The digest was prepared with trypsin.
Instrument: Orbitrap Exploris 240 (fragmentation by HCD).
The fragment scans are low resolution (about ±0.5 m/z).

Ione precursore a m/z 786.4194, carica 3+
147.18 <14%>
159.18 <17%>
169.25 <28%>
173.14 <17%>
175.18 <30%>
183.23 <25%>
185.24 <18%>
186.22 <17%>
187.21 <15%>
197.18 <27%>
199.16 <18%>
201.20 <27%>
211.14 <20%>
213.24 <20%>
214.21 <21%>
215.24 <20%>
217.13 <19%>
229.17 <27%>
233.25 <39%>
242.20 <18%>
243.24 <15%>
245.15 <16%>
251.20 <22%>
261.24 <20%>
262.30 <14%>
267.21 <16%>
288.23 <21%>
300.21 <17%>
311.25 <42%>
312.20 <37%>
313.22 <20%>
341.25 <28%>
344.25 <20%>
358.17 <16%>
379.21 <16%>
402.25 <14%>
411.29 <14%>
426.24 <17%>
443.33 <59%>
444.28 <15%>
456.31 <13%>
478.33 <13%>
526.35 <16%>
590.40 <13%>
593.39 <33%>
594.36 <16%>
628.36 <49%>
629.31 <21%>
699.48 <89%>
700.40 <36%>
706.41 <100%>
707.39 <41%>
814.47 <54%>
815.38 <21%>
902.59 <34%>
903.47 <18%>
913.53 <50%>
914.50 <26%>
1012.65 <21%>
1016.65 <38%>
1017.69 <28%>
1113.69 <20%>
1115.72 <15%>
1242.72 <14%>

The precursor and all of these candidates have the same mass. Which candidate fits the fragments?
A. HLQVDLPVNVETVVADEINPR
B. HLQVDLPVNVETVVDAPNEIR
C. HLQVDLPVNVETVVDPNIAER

B. Matched b and y fragment ions: 16 for A, 18 for B and 16 for C.

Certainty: 99%
What each peak is:
ion	m/z
y1	175.18
b2-H2O	233.25
b2	251.20
y2	288.23
b3	379.21
b7^2	402.25
b4	478.33
b5	593.39
b5+i	594.36
y5	628.36
y5+i	629.31
y6	699.48
y6+i	700.40
b6	706.41
b6+i	707.39
y7	814.47
y7+i	815.38
b8	902.59
b8+i	903.47
y8	913.53
y8+i	914.50
y9	1012.65
b9	1016.65
b9+i	1017.69
y10	1113.69
b10	1115.72
y11	1242.72